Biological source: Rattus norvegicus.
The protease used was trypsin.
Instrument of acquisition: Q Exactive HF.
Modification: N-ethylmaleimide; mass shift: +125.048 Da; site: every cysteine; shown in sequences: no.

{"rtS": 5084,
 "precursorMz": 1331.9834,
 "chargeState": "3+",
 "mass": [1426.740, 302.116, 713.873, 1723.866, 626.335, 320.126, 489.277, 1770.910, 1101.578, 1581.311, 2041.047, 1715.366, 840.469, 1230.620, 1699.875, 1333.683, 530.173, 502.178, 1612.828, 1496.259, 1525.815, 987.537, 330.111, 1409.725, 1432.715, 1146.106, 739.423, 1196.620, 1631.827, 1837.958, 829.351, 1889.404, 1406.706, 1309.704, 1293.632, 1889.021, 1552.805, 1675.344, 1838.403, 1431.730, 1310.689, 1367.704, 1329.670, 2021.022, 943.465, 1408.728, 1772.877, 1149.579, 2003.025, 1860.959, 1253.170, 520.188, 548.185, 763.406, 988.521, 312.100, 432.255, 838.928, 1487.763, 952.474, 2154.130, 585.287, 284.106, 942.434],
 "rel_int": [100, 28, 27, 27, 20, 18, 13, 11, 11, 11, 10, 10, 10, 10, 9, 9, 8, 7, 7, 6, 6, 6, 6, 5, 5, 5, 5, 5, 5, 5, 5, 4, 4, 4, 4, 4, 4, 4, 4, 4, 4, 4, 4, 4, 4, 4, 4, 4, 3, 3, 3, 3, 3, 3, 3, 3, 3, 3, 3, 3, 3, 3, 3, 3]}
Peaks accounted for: {"432.255": "y4", "489.277": "y5", "626.335": "y6", "739.423": "y7", "840.469": "y8", "987.537": "y9", "1101.578": "y10", "1230.620": "y11", "1426.740": "y13", "713.873": "y13²⁺", "1525.815": "y14", "763.406": "y14²⁺", "1612.828": "y15", "1699.875": "y16", "1770.910": "y17", "2041.047": "y20", "2154.130": "y21", "1146.106": "y22²⁺", "1196.620": "y23²⁺", "1253.170": "y24²⁺", "1309.704": "y25²⁺", "1431.730": "y27²⁺", "1496.259": "y28²⁺", "1552.805": "y29²⁺", "1581.311": "y30²⁺", "1631.827": "y31²⁺", "1675.344": "y32²⁺", "1723.866": "y33²⁺", "320.126": "b3", "548.185": "b4", "1408.728": "y13-H2O", "1409.725": "y13-NH3", "1487.763": "y28-NH3²⁺", "1715.366": "y33-NH3²⁺", "302.116": "b3-H2O", "530.173": "b4-H2O", "520.188": "a4", "312.100": "int. TC-H2O", "330.111": "int. TC", "585.287": "int. PSTGLE"}
Putative peptide: SMTCPSTGLEEDILTHIGNVASSVPVENFTIHGGLSR [0.99]
PTMs: only the fixed ones | Elemental formula: C171H273N47O59S2 | Theoretical neutral mass: 3992.9248 Da | Intensity explained: 81% | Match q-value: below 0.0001 | Observed mass: 3992.928 Da | Order taken from the database: S1-T3, E11-D12, G18-V20, P25-V26, G34-R37